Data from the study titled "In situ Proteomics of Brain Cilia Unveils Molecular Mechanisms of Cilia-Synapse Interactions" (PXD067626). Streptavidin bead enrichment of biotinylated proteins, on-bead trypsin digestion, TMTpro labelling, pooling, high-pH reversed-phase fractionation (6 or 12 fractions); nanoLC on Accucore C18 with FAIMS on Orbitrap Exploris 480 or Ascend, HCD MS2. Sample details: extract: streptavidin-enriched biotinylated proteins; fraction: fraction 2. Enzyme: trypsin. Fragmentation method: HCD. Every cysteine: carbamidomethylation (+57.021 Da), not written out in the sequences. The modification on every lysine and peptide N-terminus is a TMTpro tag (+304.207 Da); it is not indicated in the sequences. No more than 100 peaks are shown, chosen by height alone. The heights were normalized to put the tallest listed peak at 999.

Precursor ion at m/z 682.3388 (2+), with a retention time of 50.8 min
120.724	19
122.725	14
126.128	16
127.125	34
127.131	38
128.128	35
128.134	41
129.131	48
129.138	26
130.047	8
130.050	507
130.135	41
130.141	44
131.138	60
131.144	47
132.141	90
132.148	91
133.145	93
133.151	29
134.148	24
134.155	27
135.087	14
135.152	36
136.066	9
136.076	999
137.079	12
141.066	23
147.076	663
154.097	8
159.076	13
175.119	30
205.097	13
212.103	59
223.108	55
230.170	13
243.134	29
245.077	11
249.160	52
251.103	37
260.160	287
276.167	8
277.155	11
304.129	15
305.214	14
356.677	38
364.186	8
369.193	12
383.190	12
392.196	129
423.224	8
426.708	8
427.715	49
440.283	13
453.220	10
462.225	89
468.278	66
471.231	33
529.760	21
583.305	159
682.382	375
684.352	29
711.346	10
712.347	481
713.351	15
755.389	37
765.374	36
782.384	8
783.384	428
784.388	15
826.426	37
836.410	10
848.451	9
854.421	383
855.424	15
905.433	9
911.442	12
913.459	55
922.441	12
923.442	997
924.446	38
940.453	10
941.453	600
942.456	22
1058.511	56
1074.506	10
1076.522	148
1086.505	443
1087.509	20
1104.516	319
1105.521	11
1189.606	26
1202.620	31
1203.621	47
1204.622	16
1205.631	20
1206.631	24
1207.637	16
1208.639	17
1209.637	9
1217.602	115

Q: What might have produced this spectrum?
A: YDEAASYIQ
Reliability: 99%

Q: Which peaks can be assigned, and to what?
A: 147.08 [y1], 260.16 [y2], 423.22 [y3], 468.28 [b1], 583.31 [b2], 712.35 [b3], 783.38 [b4], 854.42 [b5], 941.45 [b6], 1104.52 [b7], 1217.60 [b8], 243.13 [y2-NH3], 765.37 [b4-H2O], 836.41 [b5-H2O], 923.44 [b6-H2O], 1086.51 [b7-H2O], 440.28 [a1], 684.35 [a3], 755.39 [a4], 826.43 [a5], 913.46 [a6], 1076.52 [a7], 1189.61 [a8], 141.07 [AS-H2O internal], 159.08 [AS internal], 223.11 [SY-CO internal], 245.08 [DE internal], 249.16 [YI-CO internal], 251.10 [SY internal], 277.16 [YI internal], 364.19 [SYI internal], 136.08 [Imm-Y], 305.21 [intact tag], 126.13 [tag reporter], 127.13 [tag reporter], 127.13 [tag reporter], 128.13 [tag reporter], 128.13 [tag reporter], 129.13 [tag reporter], 129.14 [tag reporter], 130.14 [tag reporter], 130.14 [tag reporter], 131.14 [tag reporter], 131.14 [tag reporter], 132.14 [tag reporter], 132.15 [tag reporter], 133.15 [tag reporter], 133.15 [tag reporter], 134.15 [tag reporter], 134.16 [tag reporter], 135.15 [tag reporter], 137.08 [Imm-Y M+1], 713.35 [b3 M+1], 784.39 [b4 M+1], 855.42 [b5 M+1], 924.45 [b6-H2O M+1], 942.46 [b6 M+1], 1087.51 [b7-H2O M+1], 1105.52 [b7 M+1]

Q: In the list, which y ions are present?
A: y1, y2 and y3.